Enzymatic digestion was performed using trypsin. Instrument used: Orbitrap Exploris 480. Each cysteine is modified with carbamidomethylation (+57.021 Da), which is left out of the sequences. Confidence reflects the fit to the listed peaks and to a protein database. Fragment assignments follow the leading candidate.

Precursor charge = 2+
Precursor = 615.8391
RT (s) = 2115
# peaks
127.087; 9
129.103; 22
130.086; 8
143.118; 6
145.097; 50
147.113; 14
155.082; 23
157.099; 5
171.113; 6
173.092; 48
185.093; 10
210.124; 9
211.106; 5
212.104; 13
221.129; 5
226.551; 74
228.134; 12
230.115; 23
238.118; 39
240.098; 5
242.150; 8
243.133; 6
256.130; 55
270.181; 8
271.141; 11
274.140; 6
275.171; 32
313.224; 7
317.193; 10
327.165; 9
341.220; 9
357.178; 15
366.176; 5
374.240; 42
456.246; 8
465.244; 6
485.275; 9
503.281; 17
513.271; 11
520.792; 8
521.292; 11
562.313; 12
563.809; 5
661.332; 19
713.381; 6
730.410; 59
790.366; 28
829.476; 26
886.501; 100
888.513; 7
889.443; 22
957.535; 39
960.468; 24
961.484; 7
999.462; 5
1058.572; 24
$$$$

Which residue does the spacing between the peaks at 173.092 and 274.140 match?
gap=101.048; residue=threonine (T); residue mass=101.048

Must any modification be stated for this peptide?
The answer is no.

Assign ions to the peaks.
y1-H2O = 129.103, y1-NH3 = 130.086, a2 = 145.097, y1 = 147.113, b2-H2O = 155.082, int(GV) = 157.099, b2 = 173.092, int(TAG-H2O) = 212.104, int(NL) = 228.134, int(TAG) = 230.115, int(LE) = 243.133, b3-H2O = 256.130, int(GVN) = 271.141, b3 = 274.140, y3 = 275.171, b4-H2O = 327.165, int(NLE) = 357.178, y4 = 374.240, int(VNLE) = 456.246, y5-H2O = 485.275, y5 = 503.281, y11-H2O(2+) = 520.792, y11-H2O(2+) M+1 = 521.292, y7-NH3 = 713.381, y7 = 730.410, y8 = 829.476, y9 = 886.501, y10 = 957.535

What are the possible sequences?
ATTAGVNLEVGAK
Match confidence: very strong

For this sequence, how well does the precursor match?
The theoretical m/z is 615.8381, which gives an error of +1.7 ppm.